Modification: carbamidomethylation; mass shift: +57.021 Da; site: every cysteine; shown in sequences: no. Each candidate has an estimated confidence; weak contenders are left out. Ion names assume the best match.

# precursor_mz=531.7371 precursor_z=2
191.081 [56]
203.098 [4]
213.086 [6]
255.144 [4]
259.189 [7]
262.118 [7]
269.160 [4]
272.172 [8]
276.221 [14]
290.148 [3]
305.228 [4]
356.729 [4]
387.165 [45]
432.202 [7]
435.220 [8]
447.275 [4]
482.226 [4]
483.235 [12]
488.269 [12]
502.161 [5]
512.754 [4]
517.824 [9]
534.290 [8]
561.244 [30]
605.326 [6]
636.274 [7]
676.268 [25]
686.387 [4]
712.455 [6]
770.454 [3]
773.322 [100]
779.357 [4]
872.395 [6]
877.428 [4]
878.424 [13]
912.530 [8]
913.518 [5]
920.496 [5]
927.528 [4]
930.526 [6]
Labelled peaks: 272.172 y2, 432.202 y3, 561.244 y4, 676.268 y5, 773.322 y6, 387.165 y6(2+), 872.395 y7, 191.081 b1, 290.148 b2, 255.144 y2-17, 213.086 internal PD, 502.161 internal PDEC
Likeliest peptide: [Carbamyl]-FVPDECPR (confidence 99%)
Molecular formula: C45H67N13O15S
Calculated monoisotopic mass: 1061.4600 Da
Protein match: Peptidyl-prolyl cis-trans isomerase FKBP9 (FKBP9, O95302)
Position in protein: 42-49
Protein's organism: Homo sapiens
Neutral mass: 1061.460 Da
Residues whose order the peaks leave open: P7-R8

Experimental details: The sample analysed here came from Homo sapiens. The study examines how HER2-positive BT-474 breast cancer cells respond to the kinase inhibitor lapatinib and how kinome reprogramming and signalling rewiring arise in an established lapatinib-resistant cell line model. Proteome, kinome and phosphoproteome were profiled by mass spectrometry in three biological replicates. The proteins had been digested by trypsin. Precursors were fragmented using HCD.